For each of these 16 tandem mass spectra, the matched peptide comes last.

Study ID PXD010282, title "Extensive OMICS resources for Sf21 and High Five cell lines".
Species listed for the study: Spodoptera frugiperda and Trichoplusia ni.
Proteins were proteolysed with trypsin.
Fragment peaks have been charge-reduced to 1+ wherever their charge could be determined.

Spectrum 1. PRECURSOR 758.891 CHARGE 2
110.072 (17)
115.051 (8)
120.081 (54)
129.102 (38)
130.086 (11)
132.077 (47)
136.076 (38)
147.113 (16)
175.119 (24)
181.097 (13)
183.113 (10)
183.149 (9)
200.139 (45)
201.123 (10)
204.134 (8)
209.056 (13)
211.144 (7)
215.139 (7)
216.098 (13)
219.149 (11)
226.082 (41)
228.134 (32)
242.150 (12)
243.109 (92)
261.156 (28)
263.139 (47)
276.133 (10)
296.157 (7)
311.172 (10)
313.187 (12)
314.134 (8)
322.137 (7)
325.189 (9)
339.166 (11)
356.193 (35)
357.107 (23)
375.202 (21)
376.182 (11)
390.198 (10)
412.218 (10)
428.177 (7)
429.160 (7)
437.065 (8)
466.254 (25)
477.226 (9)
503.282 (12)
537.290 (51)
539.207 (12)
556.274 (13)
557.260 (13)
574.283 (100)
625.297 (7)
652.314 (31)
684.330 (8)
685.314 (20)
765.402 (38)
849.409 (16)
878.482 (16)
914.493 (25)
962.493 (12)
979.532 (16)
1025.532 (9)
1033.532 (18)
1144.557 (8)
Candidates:
#1 NQLQALFQPTDNK: very strong
Share of listed intensity explained: 44%
Ions assigned: 120.081 is immonium F, 129.102 is y1-18, 130.086 is y1-17, 147.113 is y1, 226.082 is b2-17, 243.109 is b2, 261.156 is y2, 313.187 is internal-LQA, 314.134 is internal-PTD, 339.166 is b3-17, 356.193 is b3, 376.182 is y3, 428.177 is internal-PTDN, 477.226 is y4, 556.274 is y5-18, 557.260 is y5-17, 574.283 is y5, 684.330 is y6-18, 685.314 is y6-17, 849.409 is y7, 962.493 is y8, 1033.532 is y9, 1144.557 is y10-17

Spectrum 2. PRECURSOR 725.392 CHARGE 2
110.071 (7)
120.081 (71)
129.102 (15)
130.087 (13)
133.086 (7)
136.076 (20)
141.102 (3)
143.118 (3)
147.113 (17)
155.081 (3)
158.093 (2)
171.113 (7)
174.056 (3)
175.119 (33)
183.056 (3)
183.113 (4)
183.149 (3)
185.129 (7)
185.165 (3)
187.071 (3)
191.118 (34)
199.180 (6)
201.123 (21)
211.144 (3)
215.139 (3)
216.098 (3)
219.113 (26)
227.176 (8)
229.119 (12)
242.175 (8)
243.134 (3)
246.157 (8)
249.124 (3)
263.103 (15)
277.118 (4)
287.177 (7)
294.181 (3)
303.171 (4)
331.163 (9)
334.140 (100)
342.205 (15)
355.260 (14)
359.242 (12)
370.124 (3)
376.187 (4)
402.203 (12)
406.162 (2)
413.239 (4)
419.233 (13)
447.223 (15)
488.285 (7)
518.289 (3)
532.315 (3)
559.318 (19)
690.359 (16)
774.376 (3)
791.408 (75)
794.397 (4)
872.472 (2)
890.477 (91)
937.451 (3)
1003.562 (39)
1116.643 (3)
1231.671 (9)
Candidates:
#1 AFDLLVTMAELAR: very strong
Share of listed intensity explained: 76%
Ions assigned: 120.081 is immonium F, 158.093 is y1-17, 175.119 is y1, 183.113 is internal-VT-18, 185.129 is internal-LA, 191.118 is a2, 199.180 is internal-LL-28, 201.123 is internal-VT, 215.139 is internal-EL-28, 219.113 is b2, 227.176 is internal-LL, 229.119 is internal-DL, 243.134 is internal-EL, 246.157 is y2, 263.103 is internal-FD, 334.140 is b3, 342.205 is internal-DLL, 359.242 is y3, 376.187 is internal-FDL, 447.223 is b4, 488.285 is y4, 559.318 is y5, 690.359 is y6, 774.376 is y7-17, 791.408 is y7, 872.472 is y8-18, 890.477 is y8, 1003.562 is y9, 1116.643 is y10, 1231.671 is y11

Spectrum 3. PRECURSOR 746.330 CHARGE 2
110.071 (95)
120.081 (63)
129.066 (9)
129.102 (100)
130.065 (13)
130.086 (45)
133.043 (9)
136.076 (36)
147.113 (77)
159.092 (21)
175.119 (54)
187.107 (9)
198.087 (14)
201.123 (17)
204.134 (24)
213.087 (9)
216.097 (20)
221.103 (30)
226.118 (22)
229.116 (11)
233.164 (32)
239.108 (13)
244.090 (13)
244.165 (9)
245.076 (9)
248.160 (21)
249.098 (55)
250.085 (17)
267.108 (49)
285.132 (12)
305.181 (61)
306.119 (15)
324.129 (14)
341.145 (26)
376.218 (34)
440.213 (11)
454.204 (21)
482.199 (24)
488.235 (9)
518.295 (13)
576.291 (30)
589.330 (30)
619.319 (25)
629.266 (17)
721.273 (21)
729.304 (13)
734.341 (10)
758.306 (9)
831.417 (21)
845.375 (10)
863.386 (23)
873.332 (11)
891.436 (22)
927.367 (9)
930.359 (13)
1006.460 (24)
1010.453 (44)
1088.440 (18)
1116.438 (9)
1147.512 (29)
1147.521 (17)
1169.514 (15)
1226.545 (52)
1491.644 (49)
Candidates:
#1 GGTEHFEDGWAGTK: very strong
Share of listed intensity explained: 51%
Protein: SFRICE_009160 (LOC118262121, A0A2H1W3X8)
Species: Spodoptera frugiperda
Ions assigned: 110.071 is immonium H, 120.081 is immonium F, 129.102 is y1-18, 130.086 is y1-17, 147.113 is y1, 159.092 is immonium W, 198.087 is b3-18, 216.097 is b3, 248.160 is y2, 305.181 is y3, 376.218 is y4, 454.204 is a5, 482.199 is b5, 619.319 is y6, 629.266 is b6, 734.341 is y7, 758.306 is b7, 845.375 is y8-18, 863.386 is y8, 873.332 is b8, 930.359 is b9, 1010.453 is y9, 1088.440 is a10, 1116.438 is b10, 1147.521 is y10, 1491.644 is p

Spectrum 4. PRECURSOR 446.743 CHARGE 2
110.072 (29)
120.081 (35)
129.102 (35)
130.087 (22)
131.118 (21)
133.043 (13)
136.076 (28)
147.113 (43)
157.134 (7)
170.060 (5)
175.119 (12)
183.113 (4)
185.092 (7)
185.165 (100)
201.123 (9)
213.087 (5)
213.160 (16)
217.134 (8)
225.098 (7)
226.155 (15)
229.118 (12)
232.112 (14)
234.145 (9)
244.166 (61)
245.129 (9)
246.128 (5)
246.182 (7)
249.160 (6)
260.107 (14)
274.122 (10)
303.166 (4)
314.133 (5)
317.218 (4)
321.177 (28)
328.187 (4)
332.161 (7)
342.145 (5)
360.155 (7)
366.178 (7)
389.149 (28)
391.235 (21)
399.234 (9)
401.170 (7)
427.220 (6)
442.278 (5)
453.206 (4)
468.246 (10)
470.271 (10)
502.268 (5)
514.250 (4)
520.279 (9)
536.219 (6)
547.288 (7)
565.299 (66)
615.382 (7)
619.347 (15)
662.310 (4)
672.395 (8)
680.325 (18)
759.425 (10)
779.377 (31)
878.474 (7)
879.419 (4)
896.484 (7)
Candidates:
#1 LVDPFSSK: strong
#2 IVDPFSSK: very weak
The sequence fits with Ile and with Leu.
Share of listed intensity explained: 44%
Ions assigned (first sequence): 120.081 is immonium F, 129.102 is y1-18, 130.087 is y1-17, 147.113 is y1, 185.165 is a2, 213.160 is b2, 234.145 is y2, 303.166 is y3-18, 321.177 is y3, 328.187 is b3, 332.161 is internal-PFS, 360.155 is internal-DPF, 468.246 is y4, 547.288 is y5-18, 565.299 is y5, 662.310 is y6-18, 680.325 is y6

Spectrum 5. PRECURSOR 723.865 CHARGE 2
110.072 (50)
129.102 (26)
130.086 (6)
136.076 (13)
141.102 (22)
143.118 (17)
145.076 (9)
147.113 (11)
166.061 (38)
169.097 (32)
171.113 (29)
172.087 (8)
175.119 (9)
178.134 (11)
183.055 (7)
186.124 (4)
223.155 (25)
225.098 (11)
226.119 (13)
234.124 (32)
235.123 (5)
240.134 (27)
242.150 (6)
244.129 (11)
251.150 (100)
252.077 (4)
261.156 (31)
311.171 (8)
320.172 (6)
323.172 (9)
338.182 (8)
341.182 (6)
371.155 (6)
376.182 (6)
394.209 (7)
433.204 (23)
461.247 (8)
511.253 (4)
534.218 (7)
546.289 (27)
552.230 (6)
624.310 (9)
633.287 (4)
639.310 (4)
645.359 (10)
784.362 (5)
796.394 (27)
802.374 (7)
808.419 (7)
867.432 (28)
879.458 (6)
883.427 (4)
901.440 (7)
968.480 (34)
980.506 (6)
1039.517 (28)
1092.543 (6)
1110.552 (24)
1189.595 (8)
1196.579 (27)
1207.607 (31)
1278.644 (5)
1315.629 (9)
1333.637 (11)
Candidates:
#1 LHSETAYVLGDNK: very strong
Share of listed intensity explained: 51%
Ions assigned: 110.072 is immonium H, 129.102 is y1-18, 130.086 is y1-17, 136.076 is immonium Y, 143.118 is internal-LG-28, 147.113 is y1, 171.113 is internal-LG, 223.155 is a2, 225.098 is internal-HS, 244.129 is y2-17, 251.150 is b2, 261.156 is y2, 320.172 is b3-18, 338.182 is b3, 376.182 is y3, 433.204 is y4, 546.289 is y5, 639.310 is b6, 645.359 is y6, 784.362 is b7-18, 802.374 is b7, 808.419 is y7, 879.458 is y8, 883.427 is b8-18, 901.440 is b8, 980.506 is y9, 1196.579 is y11, 1315.629 is y12-18, 1333.637 is y12

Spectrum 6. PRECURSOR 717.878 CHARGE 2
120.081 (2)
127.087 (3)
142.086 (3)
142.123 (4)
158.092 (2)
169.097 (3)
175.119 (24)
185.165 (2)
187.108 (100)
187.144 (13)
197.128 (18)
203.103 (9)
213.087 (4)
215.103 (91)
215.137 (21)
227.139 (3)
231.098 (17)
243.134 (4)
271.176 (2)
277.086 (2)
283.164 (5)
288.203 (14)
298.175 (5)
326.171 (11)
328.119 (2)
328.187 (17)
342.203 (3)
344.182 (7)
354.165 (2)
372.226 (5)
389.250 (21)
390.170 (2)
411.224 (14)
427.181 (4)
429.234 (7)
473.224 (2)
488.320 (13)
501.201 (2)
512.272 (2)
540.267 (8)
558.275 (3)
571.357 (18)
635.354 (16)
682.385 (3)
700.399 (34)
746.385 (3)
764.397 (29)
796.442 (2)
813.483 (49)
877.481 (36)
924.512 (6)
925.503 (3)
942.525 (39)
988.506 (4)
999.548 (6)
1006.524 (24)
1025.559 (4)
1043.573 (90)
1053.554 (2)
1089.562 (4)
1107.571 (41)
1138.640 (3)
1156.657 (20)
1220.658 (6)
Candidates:
#1 DVITELEM(+15.99)VTLR: very strong
Share of listed intensity explained: 92%
Ions assigned: 158.092 is y1-17, 175.119 is y1, 187.108 is a2, 187.144 is internal-IT-28, 197.128 is internal-IT-18, 203.103 is internal-TE-28, 213.087 is internal-TE-18, 215.103 is b2, 215.137 is internal-IT, 231.098 is internal-TE, 243.134 is internal-EL, 271.176 is y2-17, 277.086 is internal-EM(+15.99), 288.203 is y2, 326.171 is internal-ITE-18, 328.187 is b3, 344.182 is internal-ITE, 372.226 is y3-17, 389.250 is y3, 390.170 is internal-LEM(+15.99), 411.224 is b4-18, 429.234 is b4, 473.224 is internal-TELE, 488.320 is y4, 540.267 is b5-18, 558.275 is b5, 571.357 is y5-64, 635.354 is y5, 700.399 is y6-64, 746.385 is y6-18, 764.397 is y6, 813.483 is y7-64, 877.481 is y7, 942.525 is y8-64, 988.506 is y8-18, 1006.524 is y8, 1043.573 is y9-64, 1089.562 is y9-18, 1107.571 is y9, 1156.657 is y10-64, 1220.658 is y10

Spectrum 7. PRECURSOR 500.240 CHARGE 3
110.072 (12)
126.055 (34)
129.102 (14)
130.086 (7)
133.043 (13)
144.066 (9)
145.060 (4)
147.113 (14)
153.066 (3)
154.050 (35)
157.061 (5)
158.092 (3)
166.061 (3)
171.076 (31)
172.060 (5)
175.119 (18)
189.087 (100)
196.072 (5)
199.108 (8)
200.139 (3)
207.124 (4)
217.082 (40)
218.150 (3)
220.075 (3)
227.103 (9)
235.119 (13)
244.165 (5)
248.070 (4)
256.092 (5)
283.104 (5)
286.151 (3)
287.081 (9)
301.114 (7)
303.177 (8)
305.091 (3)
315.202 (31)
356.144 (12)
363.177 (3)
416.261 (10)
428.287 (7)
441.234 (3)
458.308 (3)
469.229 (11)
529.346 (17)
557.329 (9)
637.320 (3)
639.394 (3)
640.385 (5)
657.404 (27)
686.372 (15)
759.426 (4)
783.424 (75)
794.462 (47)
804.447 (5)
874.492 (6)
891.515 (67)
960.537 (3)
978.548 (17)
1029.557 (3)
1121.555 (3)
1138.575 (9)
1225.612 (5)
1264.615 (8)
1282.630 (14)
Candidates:
#1 SEGSC(+57.02)SPHQLLQR: very strong
Share of listed intensity explained: 55%
Ions assigned: 110.072 is immonium H, 133.043 is immonium C(cam), 145.060 is internal-GS, 158.092 is y1-17, 175.119 is y1, 189.087 is a2, 207.124 is internal-PH-28, 217.082 is b2, 220.075 is internal-SC(+57.02)-28, 235.119 is internal-PH, 248.070 is internal-SC(+57.02), 256.092 is b3-18, 286.151 is y2-17, 287.081 is internal-GSC(+57.02)-18, 303.177 is y2, 305.091 is internal-GSC(+57.02), 363.177 is internal-PHQ, 416.261 is y3, 529.346 is y4, 657.404 is y5, 794.462 is y6, 874.492 is y7-17, 891.515 is y7, 960.537 is y8-18, 978.548 is y8, 1121.555 is y9-17, 1138.575 is y9, 1225.612 is y10, 1264.615 is y11-18, 1282.630 is y11

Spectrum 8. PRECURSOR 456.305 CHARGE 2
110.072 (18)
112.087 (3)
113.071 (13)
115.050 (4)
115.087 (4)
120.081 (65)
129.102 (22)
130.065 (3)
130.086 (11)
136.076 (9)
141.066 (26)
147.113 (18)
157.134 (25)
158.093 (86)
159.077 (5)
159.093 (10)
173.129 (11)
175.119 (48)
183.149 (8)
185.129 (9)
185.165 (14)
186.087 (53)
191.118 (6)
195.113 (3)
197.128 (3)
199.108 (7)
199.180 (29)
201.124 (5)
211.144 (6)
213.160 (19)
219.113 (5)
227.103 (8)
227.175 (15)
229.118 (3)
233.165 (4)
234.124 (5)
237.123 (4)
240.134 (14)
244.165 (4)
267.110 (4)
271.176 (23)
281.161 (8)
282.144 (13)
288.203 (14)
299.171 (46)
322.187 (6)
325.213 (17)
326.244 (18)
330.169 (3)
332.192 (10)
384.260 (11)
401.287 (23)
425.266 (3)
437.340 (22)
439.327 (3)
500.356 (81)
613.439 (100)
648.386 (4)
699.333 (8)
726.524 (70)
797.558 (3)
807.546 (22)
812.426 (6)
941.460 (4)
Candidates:
#1 NALIVLIR: very strong
Share of listed intensity explained: 63%
Ions assigned: 112.087 is immonium R-17, 157.134 is internal-AL-28, 158.093 is a2, 175.119 is y1, 185.129 is internal-AL, 185.165 is internal-IV-28, 186.087 is b2, 199.180 is internal-LI-28, 213.160 is internal-IV, 227.175 is internal-LI, 271.176 is a3, 281.161 is b3-18, 282.144 is b3-17, 288.203 is y2, 299.171 is b3, 326.244 is internal-LIV, 384.260 is y3-17, 401.287 is y3, 439.327 is internal-LIVL, 500.356 is y4, 613.439 is y5, 726.524 is y6, 797.558 is y7

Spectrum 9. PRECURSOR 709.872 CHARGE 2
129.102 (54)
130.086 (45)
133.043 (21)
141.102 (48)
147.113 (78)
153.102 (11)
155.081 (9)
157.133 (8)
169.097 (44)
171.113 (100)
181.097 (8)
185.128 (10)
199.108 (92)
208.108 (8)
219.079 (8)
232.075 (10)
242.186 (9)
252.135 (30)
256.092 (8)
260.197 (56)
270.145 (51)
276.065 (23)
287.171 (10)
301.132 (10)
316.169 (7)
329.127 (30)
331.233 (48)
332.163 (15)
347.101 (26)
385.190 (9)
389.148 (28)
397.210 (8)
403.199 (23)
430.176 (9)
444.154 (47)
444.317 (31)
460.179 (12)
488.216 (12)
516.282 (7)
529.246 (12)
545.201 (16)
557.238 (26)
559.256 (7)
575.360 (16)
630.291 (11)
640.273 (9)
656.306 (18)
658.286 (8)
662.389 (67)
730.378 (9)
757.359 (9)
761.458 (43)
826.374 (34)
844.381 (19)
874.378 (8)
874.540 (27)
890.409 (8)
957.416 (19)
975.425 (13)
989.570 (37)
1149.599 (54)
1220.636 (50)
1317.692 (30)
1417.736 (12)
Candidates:
#1 TPAC(+57.02)DLVSMLALK: very strong
Share of listed intensity explained: 91%
Ions assigned: 129.102 is y1-18, 130.086 is y1-17, 133.043 is immonium C(cam), 141.102 is internal-PA-28, 147.113 is y1, 157.133 is internal-LA-28, 169.097 is internal-PA, 171.113 is a2, 181.097 is b2-18, 185.128 is internal-LA, 199.108 is b2, 219.079 is internal-SM, 232.075 is internal-AC(+57.02), 242.186 is y2-18, 252.135 is b3-18, 260.197 is y2, 270.145 is b3, 276.065 is internal-C(+57.02)D, 316.169 is internal-MLA, 329.127 is internal-PAC(+57.02), 331.233 is y3, 332.163 is internal-SML, 347.101 is internal-AC(+57.02)D, 389.148 is internal-C(+57.02)DL, 403.199 is internal-SMLA, 430.176 is b4, 444.154 is internal-PAC(+57.02)D, 444.317 is y4, 488.216 is internal-C(+57.02)DLV, 545.201 is b5, 557.238 is internal-PAC(+57.02)DL, 575.360 is y5, 630.291 is a6, 640.273 is b6-18, 656.306 is internal-PAC(+57.02)DLV, 658.286 is b6, 662.389 is y6, 757.359 is b7, 761.458 is y7, 826.374 is b8-18, 844.381 is b8, 874.540 is y8, 957.416 is b9-18, 975.425 is b9, 989.570 is y9, 1149.599 is y10, 1220.636 is y11, 1317.692 is y12

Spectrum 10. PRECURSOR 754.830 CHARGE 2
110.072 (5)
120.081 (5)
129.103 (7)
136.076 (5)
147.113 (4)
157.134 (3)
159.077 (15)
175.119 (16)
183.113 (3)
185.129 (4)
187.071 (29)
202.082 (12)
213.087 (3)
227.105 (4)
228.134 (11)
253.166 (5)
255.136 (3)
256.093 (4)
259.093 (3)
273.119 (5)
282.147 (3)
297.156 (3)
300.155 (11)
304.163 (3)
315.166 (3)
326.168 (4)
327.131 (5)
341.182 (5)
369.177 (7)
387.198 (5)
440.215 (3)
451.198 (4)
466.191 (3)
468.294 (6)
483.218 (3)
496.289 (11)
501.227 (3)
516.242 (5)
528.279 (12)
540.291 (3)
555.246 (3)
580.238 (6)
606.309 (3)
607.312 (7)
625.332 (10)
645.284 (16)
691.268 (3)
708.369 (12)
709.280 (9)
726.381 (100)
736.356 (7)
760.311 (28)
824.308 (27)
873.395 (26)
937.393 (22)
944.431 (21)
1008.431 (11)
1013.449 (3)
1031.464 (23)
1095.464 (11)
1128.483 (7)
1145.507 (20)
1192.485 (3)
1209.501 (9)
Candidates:
#1 DALNSAIDEEM(+15.99)ER: very strong
Share of listed intensity explained: 55%
Ions assigned: 159.077 is a2, 175.119 is y1, 187.071 is b2, 273.119 is internal-NSA, 282.147 is b3-18, 297.156 is internal-LNS-18, 300.155 is b3, 304.163 is y2, 315.166 is internal-LNS, 387.198 is y3-64, 451.198 is y3, 483.218 is b5-18, 501.227 is b5, 516.242 is y4-64, 555.246 is b6-17, 580.238 is y4, 645.284 is y5-64, 691.268 is y5-18, 709.280 is y5, 760.311 is y6-64, 824.308 is y6, 873.395 is y7-64, 937.393 is y7, 944.431 is y8-64, 1008.431 is y8, 1031.464 is y9-64, 1095.464 is y9, 1145.507 is y10-64, 1192.485 is y10-17, 1209.501 is y10

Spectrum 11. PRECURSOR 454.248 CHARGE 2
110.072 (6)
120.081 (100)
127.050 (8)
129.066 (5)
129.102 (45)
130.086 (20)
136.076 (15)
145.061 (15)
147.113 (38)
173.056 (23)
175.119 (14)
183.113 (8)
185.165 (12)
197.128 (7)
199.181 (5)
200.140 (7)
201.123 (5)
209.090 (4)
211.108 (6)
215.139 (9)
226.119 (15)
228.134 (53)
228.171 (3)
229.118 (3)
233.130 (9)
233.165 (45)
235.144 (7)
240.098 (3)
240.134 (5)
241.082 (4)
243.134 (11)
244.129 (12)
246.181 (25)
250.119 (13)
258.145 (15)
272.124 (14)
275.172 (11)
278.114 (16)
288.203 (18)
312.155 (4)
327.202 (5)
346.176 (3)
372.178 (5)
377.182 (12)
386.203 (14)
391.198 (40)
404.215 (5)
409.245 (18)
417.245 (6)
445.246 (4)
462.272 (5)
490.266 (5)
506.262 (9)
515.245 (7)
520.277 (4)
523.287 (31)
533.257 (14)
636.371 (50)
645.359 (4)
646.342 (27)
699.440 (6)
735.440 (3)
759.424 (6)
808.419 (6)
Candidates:
#1 DGVINYVK: very strong
Share of listed intensity explained: 42%
Ions assigned: 129.102 is y1-18, 130.086 is y1-17, 136.076 is immonium Y, 145.061 is a2, 147.113 is y1, 173.056 is b2, 228.171 is y2-18, 244.129 is a3, 246.181 is y2, 272.124 is b3, 327.202 is internal-VIN, 377.182 is internal-NYV, 391.198 is internal-INY, 409.245 is y3, 445.246 is p-18^2, 490.266 is internal-VINY, 506.262 is y4-17, 523.287 is y4, 636.371 is y5, 735.440 is y6

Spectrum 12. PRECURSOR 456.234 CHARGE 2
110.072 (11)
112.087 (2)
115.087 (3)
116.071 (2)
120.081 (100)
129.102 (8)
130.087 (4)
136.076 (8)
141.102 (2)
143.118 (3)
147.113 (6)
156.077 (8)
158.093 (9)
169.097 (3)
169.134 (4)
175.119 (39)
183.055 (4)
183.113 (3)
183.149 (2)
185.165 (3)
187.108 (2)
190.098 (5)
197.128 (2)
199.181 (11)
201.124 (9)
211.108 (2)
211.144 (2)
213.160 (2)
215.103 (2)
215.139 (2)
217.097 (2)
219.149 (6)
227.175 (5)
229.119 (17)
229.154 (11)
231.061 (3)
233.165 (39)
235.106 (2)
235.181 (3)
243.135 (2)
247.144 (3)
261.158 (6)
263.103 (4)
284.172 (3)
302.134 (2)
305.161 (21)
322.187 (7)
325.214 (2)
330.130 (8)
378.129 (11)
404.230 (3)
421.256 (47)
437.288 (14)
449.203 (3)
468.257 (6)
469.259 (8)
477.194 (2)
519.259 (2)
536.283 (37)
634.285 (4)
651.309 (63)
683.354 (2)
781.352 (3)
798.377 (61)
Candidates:
#1 IFDDVFR: very strong
Share of listed intensity explained: 72%
Ions assigned: 112.087 is immonium R-17, 120.081 is immonium F, 158.093 is y1-17, 175.119 is y1, 187.108 is internal-DV-28, 215.103 is internal-DV, 219.149 is internal-VF-28, 231.061 is internal-DD, 233.165 is a2, 235.106 is internal-FD-28, 247.144 is internal-VF, 261.158 is b2, 263.103 is internal-FD, 305.161 is y2-17, 322.187 is y2, 330.130 is internal-DDV, 378.129 is internal-FDD, 404.230 is y3-17, 421.256 is y3, 477.194 is internal-FDDV, 519.259 is y4-17, 536.283 is y4, 634.285 is y5-17, 651.309 is y5, 781.352 is y6-17, 798.377 is y6

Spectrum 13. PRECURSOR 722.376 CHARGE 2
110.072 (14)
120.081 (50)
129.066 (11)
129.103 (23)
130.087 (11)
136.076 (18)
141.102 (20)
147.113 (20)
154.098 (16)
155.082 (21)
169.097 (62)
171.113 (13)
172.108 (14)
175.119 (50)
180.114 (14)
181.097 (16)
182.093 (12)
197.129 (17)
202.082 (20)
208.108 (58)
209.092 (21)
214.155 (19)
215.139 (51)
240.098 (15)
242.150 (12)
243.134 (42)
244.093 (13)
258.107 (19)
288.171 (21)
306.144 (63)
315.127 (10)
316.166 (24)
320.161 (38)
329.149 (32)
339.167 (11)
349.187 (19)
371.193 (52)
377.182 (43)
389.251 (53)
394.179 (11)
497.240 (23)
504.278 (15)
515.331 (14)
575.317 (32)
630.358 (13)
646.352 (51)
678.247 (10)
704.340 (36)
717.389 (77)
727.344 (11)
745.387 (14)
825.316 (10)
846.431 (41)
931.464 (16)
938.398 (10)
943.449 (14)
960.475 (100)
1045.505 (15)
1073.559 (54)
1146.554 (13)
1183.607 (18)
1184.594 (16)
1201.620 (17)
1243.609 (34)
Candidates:
#1 LEQLNEAAADTLR: very strong
Share of listed intensity explained: 45%
Ions assigned: 175.119 is y1, 214.155 is internal-QL-28, 215.139 is a2, 240.098 is internal-EQ-18, 242.150 is internal-QL, 243.134 is b2, 244.093 is internal-NE, 258.107 is internal-EQ, 371.193 is b3, 389.251 is y3, 504.278 is y4, 575.317 is y5, 646.352 is y6, 717.389 is y7, 846.431 is y8, 943.449 is y9-17, 960.475 is y9, 1073.559 is y10, 1183.607 is y11-18, 1184.594 is y11-17, 1201.620 is y11

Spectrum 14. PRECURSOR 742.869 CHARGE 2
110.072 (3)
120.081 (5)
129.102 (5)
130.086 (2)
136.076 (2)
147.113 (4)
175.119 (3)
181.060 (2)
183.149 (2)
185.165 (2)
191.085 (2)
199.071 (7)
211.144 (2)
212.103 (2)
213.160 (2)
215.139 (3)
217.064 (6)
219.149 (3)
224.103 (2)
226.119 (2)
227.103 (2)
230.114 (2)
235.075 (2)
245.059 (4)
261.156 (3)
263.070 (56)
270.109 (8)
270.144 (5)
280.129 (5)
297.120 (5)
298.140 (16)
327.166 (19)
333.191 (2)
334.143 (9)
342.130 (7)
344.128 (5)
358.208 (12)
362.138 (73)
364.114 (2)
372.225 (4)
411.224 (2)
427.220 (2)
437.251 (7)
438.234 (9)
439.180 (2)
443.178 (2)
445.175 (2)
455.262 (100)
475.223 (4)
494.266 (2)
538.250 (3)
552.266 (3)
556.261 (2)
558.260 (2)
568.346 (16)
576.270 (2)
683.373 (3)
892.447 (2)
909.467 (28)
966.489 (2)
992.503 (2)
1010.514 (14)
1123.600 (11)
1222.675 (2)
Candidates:
#1 M(+15.99)DVLTPEDLPPNK: very strong
Share of listed intensity explained: 81%
Ions assigned: 129.102 is y1-18, 130.086 is y1-17, 147.113 is y1, 183.149 is internal-LP-28, 185.165 is internal-VL-28, 199.071 is b2-64, 211.144 is internal-LP, 212.103 is internal-PN, 213.160 is internal-VL, 215.139 is internal-LT, 227.103 is internal-PE, 235.075 is a2, 245.059 is b2-18, 261.156 is y2, 263.070 is b2, 298.140 is b3-64, 334.143 is a3, 342.130 is internal-PED, 344.128 is b3-18, 358.208 is y3, 362.138 is b3, 411.224 is b4-64, 437.251 is y4-18, 438.234 is y4-17, 443.178 is internal-TPED, 455.262 is y4, 475.223 is b4, 552.266 is internal-PEDLP, 558.260 is b5-18, 568.346 is y5, 576.270 is b5, 683.373 is y6, 892.447 is y8-17, 909.467 is y8, 992.503 is y9-18, 1010.514 is y9, 1123.600 is y10, 1222.675 is y11

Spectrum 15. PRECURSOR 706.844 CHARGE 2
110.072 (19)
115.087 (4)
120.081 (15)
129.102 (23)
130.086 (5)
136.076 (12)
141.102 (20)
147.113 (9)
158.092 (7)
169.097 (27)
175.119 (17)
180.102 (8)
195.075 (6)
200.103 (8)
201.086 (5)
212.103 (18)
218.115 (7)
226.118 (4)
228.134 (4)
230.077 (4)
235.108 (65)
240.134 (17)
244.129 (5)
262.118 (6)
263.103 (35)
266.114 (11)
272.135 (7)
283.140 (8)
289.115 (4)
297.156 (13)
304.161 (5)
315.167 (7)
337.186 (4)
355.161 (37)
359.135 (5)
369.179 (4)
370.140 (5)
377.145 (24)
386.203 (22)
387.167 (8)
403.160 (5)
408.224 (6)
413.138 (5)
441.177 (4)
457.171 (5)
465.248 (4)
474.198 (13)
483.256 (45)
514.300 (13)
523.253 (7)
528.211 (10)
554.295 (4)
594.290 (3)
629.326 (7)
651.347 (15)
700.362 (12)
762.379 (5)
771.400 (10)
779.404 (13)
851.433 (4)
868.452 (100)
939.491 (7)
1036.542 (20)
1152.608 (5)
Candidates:
#1 DFNPAPAADKPAQA: very strong
Share of listed intensity explained: 73%
Ions assigned: 120.081 is immonium F, 141.102 is internal-PA-28, 169.097 is internal-PA, 200.103 is y2-18, 201.086 is y2-17, 212.103 is internal-NP, 218.115 is y2, 235.108 is a2, 240.134 is internal-APA, 244.129 is internal-DK, 262.118 is internal-FN, 263.103 is b2, 283.140 is internal-NPA, 297.156 is internal-PAQ, 315.167 is internal-ADK, 337.186 is internal-PAPA, 355.161 is internal-PAAD, 359.135 is b3-18, 369.179 is y4-17, 377.145 is b3, 386.203 is y4, 408.224 is internal-PAPAA, 457.171 is b4-17, 474.198 is b4, 483.256 is internal-PAADK, 514.300 is y5, 523.253 is internal-PAPAAD, 528.211 is b5-17, 629.326 is y6, 700.362 is y7, 771.400 is y8, 851.433 is y9-17, 868.452 is y9, 939.491 is y10, 1036.542 is y11

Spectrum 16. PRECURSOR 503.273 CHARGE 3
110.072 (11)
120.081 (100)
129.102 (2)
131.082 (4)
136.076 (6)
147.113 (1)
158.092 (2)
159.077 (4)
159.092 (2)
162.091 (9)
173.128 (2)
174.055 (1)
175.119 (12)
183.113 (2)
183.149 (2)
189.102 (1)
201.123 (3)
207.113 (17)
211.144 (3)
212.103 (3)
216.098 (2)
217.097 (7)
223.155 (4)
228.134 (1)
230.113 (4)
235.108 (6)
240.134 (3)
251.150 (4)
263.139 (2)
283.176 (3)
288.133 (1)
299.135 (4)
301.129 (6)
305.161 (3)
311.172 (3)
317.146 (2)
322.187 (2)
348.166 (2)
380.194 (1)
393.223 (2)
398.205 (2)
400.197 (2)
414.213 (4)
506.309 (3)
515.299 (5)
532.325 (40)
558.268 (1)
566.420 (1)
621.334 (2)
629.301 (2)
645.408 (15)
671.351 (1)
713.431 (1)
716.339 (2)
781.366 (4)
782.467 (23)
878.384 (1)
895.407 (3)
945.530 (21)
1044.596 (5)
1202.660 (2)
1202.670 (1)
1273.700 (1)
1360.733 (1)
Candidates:
#1 FSAGTVYHIPLFR: very strong
Share of listed intensity explained: 85%
Ions assigned: 110.072 is immonium H, 120.081 is immonium F, 131.082 is internal-SA-28, 136.076 is immonium Y, 158.092 is y1-17, 159.077 is internal-SA, 173.128 is internal-TV-28, 175.119 is y1, 183.113 is internal-TV-18, 183.149 is internal-IP-28, 201.123 is internal-TV, 207.113 is a2, 211.144 is internal-IP, 212.103 is internal-AGT-18, 216.098 is internal-SAG, 217.097 is b2-18, 223.155 is internal-HI-28, 230.113 is internal-AGT, 235.108 is b2, 251.150 is internal-HI, 263.139 is internal-VY, 288.133 is b3-18, 301.129 is internal-YH, 305.161 is y2-17, 317.146 is internal-SAGT, 322.187 is y2, 400.197 is internal-VYH, 414.213 is internal-YHI, 515.299 is y4-17, 532.325 is y4, 645.408 is y5, 782.467 is y6, 945.530 is y7, 1044.596 is y8, 1202.670 is y10, 1273.700 is y11, 1360.733 is y12